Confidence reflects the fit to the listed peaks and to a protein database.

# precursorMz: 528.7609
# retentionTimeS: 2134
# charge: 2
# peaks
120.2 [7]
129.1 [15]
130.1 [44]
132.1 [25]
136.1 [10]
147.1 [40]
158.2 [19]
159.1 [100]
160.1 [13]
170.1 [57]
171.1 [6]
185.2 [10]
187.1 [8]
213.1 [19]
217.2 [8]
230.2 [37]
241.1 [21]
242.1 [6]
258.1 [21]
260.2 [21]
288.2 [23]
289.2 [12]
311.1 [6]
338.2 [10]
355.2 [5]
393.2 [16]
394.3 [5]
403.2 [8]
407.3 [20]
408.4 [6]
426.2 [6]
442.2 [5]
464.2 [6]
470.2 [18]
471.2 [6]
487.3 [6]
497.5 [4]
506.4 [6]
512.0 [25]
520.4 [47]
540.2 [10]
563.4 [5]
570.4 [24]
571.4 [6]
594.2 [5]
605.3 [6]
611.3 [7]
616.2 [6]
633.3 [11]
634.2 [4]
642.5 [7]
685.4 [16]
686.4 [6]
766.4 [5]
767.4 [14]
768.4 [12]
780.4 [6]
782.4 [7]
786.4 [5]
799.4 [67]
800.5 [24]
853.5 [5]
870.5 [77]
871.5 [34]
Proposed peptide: WANDYFIK
Confidence in the match: confident
Chemical formula: C52H69N11O13 | Monoisotopic mass: 1055.5076 Da | Error: -0.4 ppm | Share of listed intensity explained: 51% | Bonds covered: 7 of 7 | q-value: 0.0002 | Order not shown by the fragments: none
Fragment matches:
imm(F) 120.2
y1-H2O 129.1
y1-NH3 130.1
imm(Y) 136.1
y1 147.1
a2 230.2
b2-NH3 241.1
b2 258.1
y2 260.2
b3-NH3 355.2
y3 407.3
y3 isotope 408.4
b4-NH3 470.2
b4-NH3 isotope 471.2
b4 487.3
y4 570.4
y4 isotope 571.4
b5-NH3 633.3
b5-NH3 isotope 634.2
y5 685.4
y5 isotope 686.4
b6-NH3 780.4
y6-NH3 782.4
y6 799.4
y6 isotope 800.5
y7-NH3 853.5
y7 870.5
y7 isotope 871.5

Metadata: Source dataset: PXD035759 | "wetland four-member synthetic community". Experimental condition: organism: Ruminiclostridium cellulolyticum + Desulfovibrio vulgaris + Methanospirillum hungatei + Methanosaeta concilii; strain: H10 + Hildenborough + JF-1 + GP6; material: cells (quad-culture cell pellet); medium: modified VM medium with 10 g/L cellulose. Digestion: trypsin. How were the spectra acquired? On LTQ Orbitrap Elite, using HCD. MS2 resolution: low (0.5 m/z tolerance).